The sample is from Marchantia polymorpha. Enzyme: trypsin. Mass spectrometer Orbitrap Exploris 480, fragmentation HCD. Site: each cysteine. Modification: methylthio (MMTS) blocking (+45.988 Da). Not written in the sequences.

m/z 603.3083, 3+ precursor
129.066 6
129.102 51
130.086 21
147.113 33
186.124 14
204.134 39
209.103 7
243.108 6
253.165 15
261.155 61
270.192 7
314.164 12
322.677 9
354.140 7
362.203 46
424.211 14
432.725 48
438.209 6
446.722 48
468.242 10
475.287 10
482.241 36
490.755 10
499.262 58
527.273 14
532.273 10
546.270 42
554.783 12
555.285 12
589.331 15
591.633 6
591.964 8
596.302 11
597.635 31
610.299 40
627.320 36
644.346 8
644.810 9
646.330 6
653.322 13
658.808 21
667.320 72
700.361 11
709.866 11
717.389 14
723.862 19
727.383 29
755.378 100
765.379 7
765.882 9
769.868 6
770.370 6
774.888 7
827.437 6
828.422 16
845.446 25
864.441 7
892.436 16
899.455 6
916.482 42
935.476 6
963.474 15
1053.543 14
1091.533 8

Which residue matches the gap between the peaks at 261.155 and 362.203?
The gap equals 101.048 and corresponds to threonine (T), which has a residue mass of 101.048.

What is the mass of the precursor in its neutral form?
It comes to 1806.903 Da, via (m/z − 1.00728) × 3.

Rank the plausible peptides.
LRGGDQQHAQQNLTGGK
Assignment confidence: 0.99
Runners-up: none in contention

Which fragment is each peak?
755.378 b7; 667.320 b12^2; 261.155 y3; 499.262 b5; 129.102 y1-H2O; 446.722 b8^2; 362.203 y4; 916.482 y9; 546.270 b10^2; 610.299 b11^2; 204.134 y2; 482.241 b9^2; 627.320 b6; 147.113 y1; 597.635 prec-NH3^3; 727.383 a7; 845.446 y8; 658.808 b12-NH3^2; 130.086 y1-NH3; 723.862 b13^2; 828.422 y8-NH3; 892.436 b8; 253.165 b2-NH3; 963.474 b9; 589.331 y6; 717.389 y7; 527.273 y10^2; 186.124 y2-H2O; 1053.543 y10; 314.164 b6^2; 700.361 y7-NH3; 475.287 y5; 765.882 b14-H2O^2 M+1; 1091.533 b10; 765.379 b14-H2O^2; 864.441 a8; 209.103 HA internal; 270.192 b2; 827.437 y8-H2O; 438.209 b8-NH3^2; 770.370 y15^2 M+1; 769.868 y15^2; 899.455 y9-NH3; 935.476 a9; 646.330 y12-H2O^2; 243.108 QN internal